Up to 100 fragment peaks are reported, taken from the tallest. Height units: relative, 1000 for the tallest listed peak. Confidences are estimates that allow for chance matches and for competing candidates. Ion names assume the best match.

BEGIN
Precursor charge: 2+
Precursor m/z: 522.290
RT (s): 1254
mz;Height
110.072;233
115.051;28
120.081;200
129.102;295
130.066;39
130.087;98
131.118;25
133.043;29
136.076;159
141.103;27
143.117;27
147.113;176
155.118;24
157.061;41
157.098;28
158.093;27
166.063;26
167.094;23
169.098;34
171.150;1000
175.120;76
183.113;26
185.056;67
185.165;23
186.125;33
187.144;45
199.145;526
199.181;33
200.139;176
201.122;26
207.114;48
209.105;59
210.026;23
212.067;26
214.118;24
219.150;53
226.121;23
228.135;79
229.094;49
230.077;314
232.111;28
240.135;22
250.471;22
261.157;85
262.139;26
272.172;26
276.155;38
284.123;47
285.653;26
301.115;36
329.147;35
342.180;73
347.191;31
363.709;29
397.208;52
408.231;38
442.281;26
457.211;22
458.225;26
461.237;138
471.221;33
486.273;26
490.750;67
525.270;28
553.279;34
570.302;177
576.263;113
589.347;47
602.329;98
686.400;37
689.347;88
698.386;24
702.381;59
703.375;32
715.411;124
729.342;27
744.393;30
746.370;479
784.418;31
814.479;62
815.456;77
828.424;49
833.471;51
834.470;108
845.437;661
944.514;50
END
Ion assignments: [(147.113, "y1 +K"), (276.155, "y2 +E"), (347.191, "y3 +A"), (461.237, "y4 +N"), (576.263, "y5 +D"), (689.347, "y6 +I"), (746.370, "y7 +G"), (845.437, "y8 +V"), (944.514, "y9 +V"), (199.145, "b2 +VV"), (129.102, "y1-H2O"), (130.087, "y1-NH3"), (729.342, "y7-NH3"), (171.150, "a2"), (157.098, "internal VG"), (230.077, "internal DN"), (301.115, "internal DNA")]
Call: VVVGIDNAEK
Chance of being right: 99%
PTMs: none | Elemental formula: C45H78N12O16 | Theoretical neutral mass: 1042.5659 Da | Backbone bonds with an ion: 9 of 9 | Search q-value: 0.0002 | Neutral mass: 1042.565 Da | Residues whose order the peaks leave open: none

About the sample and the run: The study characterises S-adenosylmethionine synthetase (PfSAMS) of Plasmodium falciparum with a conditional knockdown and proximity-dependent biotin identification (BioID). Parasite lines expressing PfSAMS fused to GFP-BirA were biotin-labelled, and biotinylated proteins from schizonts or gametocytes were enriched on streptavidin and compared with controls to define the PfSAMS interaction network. The sample: organism: Plasmodium falciparum; strain: NF54; extract: streptavidin pull-down of biotinylated proteins; method: nanoLC-MS/MS Orbitrap Exploris 480 DDA positive mode. Protein digestion was performed with trypsin. Fragmentation | HCD.